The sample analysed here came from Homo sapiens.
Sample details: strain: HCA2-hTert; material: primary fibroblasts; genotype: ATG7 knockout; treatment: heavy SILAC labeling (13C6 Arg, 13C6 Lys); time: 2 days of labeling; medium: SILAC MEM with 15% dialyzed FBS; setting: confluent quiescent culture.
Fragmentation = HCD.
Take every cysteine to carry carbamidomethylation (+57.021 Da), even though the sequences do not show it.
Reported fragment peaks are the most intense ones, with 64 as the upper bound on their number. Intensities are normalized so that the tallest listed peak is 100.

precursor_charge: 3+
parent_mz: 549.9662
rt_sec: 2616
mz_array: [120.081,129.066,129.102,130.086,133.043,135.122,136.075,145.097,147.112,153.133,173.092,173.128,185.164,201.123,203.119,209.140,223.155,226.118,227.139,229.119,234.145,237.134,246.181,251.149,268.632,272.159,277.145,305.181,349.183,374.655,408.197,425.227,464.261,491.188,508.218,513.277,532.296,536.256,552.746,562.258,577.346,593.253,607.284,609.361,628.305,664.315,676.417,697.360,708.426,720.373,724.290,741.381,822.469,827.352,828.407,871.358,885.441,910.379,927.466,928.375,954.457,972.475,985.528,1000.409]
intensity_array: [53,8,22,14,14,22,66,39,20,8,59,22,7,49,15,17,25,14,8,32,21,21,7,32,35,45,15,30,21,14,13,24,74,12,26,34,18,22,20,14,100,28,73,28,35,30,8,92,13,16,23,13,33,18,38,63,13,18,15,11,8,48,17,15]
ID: HIVNIVSGSLN[Deamidated]HAASK
Match confidence: 0.99
Runners-up: none found
PTMs: deamidation on N11; Error: +1.7 ppm; Intensity explained: 30%; Cleavages seen: 12 of 15; Protein match: Serine--tRNA ligase, cytoplasmic (SARS1, P49591); Order not fixed by the main ion series: H1-I2, V3-N4, H12-A13
Peak labels:
y1: 147.11
y2: 234.15
y3: 305.18
y5: 513.28
y6: 628.31
y7: 741.38
y8: 828.41
y9: 885.44
y10: 972.48
b2: 251.15
b4: 464.26
b5: 577.35
b6: 676.42
y1-H2O: 129.10
y1-NH3: 130.09
y10-H2O: 954.46
a2: 223.16